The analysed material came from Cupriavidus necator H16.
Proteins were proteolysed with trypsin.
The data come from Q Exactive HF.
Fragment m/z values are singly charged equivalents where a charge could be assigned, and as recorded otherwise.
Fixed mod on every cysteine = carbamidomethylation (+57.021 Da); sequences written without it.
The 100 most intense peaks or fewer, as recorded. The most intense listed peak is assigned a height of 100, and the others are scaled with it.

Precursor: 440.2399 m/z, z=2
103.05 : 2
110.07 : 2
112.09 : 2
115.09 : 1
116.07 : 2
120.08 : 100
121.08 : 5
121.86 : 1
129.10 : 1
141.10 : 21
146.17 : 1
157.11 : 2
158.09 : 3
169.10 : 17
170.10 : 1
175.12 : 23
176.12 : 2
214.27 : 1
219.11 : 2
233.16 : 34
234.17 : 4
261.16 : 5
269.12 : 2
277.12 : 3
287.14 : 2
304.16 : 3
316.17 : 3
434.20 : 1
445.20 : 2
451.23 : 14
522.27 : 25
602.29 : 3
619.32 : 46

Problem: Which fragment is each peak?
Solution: 175.12 -> y1 +R | 304.16 -> y2 +E | 451.23 -> y3 +F | 522.27 -> y4 +A | 619.32 -> y5 +P | 261.16 -> b2 +LF | 157.11 -> y1-H2O | 158.09 -> y1-NH3 | 287.14 -> y2-NH3 | 434.20 -> y3-NH3 | 602.29 -> y5-NH3 | 233.16 -> a2 | 141.10 -> internal-PA-CO | 169.10 -> internal-PA | 219.11 -> internal-AF | 277.12 -> internal-FE | 316.17 -> internal-FPA | 112.09 -> imm R-NH3 | 120.08 -> imm F | 121.08 -> imm F isotope | 170.10 -> internal-PA isotope | 176.12 -> y1 isotope | 234.17 -> a2 isotope

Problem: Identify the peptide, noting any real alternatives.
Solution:
  LFPAFER (prob. 99%)

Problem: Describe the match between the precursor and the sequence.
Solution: Expected m/z 440.2398; deviation +0.2 ppm.

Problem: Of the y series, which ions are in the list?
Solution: y1, y2, y3, y4 and y5.

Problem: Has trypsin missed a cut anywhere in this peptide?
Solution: None present.